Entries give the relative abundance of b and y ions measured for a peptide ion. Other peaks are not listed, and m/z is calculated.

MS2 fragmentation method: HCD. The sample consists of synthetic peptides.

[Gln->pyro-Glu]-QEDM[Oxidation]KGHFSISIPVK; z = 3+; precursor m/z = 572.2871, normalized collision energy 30
1372.620=5% b12
1259.536=3% b11
1172.504=2% b10
1059.420=2% b9
972.388=4% b8
890.535=27% y8
825.320=35% b7
784.874=4% b14++
743.466=70% y7
737.890=8% y13++
735.340=5% b13++
688.261=6% b6
686.814=26% b12++
680.376=7% y12++
656.434=35% y6
630.272=40% b11++
606.859=16% y11++
586.756=16% b10++
543.350=40% y5
542.811=17% y10++
530.214=32% b9++
514.300=6% y9++
503.144=9% b4
486.698=27% b8++
456.318=9% y4
445.771=10% y8++
413.163=65% b7++
356.109=12% b3
343.234=100% y3
246.181=13% y2
241.082=9% b2
147.113=87% y1

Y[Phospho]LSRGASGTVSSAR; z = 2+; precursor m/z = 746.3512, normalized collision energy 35
1317.583=4% b13
1159.514=3% b11
1072.482=11% b10
973.414=9% b9
892.448=100% y10
835.427=20% y9
815.345=3% b7
764.390=45% y8
677.358=26% y7
657.276=5% b5
624.836=14% y13++
620.336=11% y6
600.254=24% b4
568.294=42% y12++
524.778=20% y11++
519.289=15% y5
487.211=3% b9++
444.153=3% b3
420.220=27% y4
357.121=15% b2
333.188=11% y3
246.156=9% y2
175.119=72% y1

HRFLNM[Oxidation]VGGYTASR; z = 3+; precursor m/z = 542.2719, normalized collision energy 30
815.398=8% b6
810.410=15% y8
744.375=2% y13++
711.342=90% y7
668.363=15% b5
654.321=23% y6
597.299=8% y5
554.320=4% b4
514.758=4% b9++
486.248=10% b8++
457.737=12% b7++
434.236=17% y4
408.203=100% b6++
334.685=29% b5++
333.188=6% y3
294.167=4% b2
175.119=6% y1

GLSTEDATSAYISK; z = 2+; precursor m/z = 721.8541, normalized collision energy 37
1272.595=10% y12
1185.563=7% y11
1084.516=17% y10
955.473=41% y9
840.446=28% y8
769.409=41% y7
668.361=39% y6
581.329=22% y5
510.292=49% y4
385.208=2% y7++
347.229=51% y3
258.145=23% b3
234.145=100% y2
171.113=82% b2
147.113=30% y1